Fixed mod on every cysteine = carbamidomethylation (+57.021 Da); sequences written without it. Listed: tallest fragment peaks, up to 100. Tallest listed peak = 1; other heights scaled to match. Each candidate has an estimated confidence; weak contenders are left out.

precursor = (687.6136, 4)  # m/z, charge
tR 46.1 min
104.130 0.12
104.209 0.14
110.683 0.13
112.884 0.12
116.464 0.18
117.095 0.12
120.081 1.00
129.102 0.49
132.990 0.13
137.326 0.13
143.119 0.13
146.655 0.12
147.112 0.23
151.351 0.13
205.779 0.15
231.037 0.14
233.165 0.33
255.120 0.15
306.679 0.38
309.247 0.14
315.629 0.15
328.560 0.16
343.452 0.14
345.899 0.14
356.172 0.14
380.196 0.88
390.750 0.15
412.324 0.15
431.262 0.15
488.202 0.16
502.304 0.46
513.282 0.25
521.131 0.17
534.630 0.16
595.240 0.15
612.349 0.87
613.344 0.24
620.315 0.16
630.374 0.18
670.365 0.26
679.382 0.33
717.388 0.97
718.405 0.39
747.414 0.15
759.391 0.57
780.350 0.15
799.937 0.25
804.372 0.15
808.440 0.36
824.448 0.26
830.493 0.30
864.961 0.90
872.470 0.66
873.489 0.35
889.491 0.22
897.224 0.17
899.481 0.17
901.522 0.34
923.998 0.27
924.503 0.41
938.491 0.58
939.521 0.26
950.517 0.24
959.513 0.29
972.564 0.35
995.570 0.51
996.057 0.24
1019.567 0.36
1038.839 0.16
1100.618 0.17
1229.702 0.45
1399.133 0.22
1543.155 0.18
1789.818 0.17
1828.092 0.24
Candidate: KAQANVM(ox)LFLEEKEQAALSQANGIK, 99%
Mods: oxidation on M7
Chemical formula: C119H199N33O39S
Calculated mass: 2746.4324 Da
Error: -2.6 ppm
Precursor neutral mass: 2746.425 Da
Fragment ions: 120.081 immonium F; 129.102 y1-H2O; 147.112 y1; 306.679 b6++; 380.196 b7++; 431.262 y4; 502.304 y5; 513.282 b5; 612.349 b6; 613.344 y6-NH3; 670.365 y13-H2O++; 679.382 y13++; 717.388 y7; 759.391 b7; 830.493 y8; 864.961 y16++; 872.470 b8; 901.522 y9; 938.491 y17++; 959.513 b17++; 972.564 y10; 1100.618 y11

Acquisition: The sample under study is from Homo sapiens. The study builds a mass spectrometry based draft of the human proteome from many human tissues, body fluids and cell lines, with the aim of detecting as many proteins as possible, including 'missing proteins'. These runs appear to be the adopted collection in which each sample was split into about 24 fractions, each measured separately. The proteins had been digested by trypsin. Fragmentation = HCD.